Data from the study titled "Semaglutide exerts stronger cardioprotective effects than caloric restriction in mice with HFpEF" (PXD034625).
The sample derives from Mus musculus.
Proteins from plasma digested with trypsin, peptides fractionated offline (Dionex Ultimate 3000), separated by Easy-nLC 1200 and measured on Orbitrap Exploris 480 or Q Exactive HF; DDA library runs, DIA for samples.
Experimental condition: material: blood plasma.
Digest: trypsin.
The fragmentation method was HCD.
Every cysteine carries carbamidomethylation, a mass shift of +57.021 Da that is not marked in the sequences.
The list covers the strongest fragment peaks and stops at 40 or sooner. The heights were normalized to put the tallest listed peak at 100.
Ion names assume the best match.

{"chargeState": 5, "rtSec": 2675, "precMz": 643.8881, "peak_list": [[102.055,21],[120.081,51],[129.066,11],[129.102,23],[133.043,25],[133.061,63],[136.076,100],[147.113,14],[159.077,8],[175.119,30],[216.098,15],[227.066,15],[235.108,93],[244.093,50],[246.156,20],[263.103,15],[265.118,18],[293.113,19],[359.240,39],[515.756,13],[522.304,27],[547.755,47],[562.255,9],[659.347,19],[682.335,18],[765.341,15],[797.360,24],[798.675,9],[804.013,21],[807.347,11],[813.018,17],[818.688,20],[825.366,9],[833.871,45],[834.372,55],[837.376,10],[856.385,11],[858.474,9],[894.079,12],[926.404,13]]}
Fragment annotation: y1 +R = 175.119; y2 +A = 246.156; y3 +L = 359.240; y4 +Y = 522.304; y5 +C = 682.335; y6 +D = 797.360; y7 +E = 926.404; y18^3 = 765.341; y19^3 +C = 818.688; y20^3 +L = 856.385; y21^3 +L = 894.079; b2 +DQ = 244.093; b2-NH3 = 227.066; a2 = 216.098; Imm-E = 102.055; Imm-C(cam) = 133.043; Imm-Y = 136.076
Peptide call: DQYELLCLDNTRKPVDQYEDCYLAR, carrying a calcium ion in place of two protons (+37.947 Da) at an undetermined site
Confidence in the match: high, 90%
Could also be: none
Observed mass: 3214.404 Da